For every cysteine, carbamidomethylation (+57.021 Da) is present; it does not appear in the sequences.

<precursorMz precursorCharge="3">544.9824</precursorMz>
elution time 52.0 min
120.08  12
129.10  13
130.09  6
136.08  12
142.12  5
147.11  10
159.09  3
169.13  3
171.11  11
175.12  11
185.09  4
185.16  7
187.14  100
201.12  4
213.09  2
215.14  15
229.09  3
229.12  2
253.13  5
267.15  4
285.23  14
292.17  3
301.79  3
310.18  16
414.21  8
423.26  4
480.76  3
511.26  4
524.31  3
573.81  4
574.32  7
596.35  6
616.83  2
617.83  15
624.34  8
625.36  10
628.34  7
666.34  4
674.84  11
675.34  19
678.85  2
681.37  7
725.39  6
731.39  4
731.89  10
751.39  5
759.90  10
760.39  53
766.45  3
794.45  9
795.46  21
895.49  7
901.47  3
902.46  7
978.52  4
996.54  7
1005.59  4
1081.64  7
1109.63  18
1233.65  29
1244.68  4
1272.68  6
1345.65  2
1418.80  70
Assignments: 129.10 = y1-H2O+; 130.09 = y1-NH3+; 136.08 = imm. Y; 147.11 = y1+; 171.11 = IG internal; 185.09 = DP-CO internal; 187.14 = a2+; 213.09 = DP internal; 215.14 = b2+; 292.17 = y2-H2O+; 310.18 = y2+; 414.21 = AARD internal; 423.26 = y3+; 524.31 = y4+; 625.36 = y5+; 628.34 = b6+; 725.39 = b7+; 766.45 = y14++; 795.46 = y7+; 895.49 = b9+; 1005.59 = y9+; 1081.64 = a11+; 1109.63 = b11+; 1418.80 = y13+
ID: TIAARDPIGITTLYK
Confidence: 99%
Theoretical neutral mass: 1631.9247 Da; Backbone bonds with an ion: 11 of 14; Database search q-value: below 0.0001; Protein: asparagine synthase (glutamine-hydrolyzing) (SMACR_05583, A0A8S8ZE15); Organism: Sordaria macrospora

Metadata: Sampled organism(s): Sordaria macrospora. Experimental condition: strain: R19027 (wild type); genotype: wild type; genome: PRJNA391581; material: mycelium; time: 7 days; medium: BMM liquid medium; method: trypsin digestion, pH 8. The digest was prepared with trypsin.